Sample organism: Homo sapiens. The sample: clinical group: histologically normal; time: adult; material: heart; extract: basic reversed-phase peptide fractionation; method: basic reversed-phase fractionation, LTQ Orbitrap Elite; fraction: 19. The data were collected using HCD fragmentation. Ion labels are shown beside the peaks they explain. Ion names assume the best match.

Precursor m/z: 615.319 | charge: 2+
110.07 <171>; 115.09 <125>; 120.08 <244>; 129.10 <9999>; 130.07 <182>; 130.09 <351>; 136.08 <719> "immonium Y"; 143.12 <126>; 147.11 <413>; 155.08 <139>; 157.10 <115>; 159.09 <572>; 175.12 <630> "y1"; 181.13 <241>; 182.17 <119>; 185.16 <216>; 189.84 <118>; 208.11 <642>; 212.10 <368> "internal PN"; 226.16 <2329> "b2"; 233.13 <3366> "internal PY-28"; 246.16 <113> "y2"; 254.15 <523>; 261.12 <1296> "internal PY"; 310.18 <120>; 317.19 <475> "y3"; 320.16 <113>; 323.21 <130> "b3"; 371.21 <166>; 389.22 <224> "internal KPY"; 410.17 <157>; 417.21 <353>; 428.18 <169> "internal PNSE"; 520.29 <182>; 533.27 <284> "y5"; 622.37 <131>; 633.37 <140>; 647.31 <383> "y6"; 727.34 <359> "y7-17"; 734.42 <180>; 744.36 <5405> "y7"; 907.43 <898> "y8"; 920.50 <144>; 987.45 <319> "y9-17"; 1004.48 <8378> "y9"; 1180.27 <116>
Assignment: PKPYPNSEAAR [99%]
Molecular formula: C54H84N16O17; Theoretical neutral mass: 1228.6200 Da; Share of listed intensity explained: 62%; Backbone bonds with an ion: 8 of 10; Protein's organism: Homo sapiens; Neutral mass: 1228.623 Da; Stretches of unproven order: P1-K2, S7-E8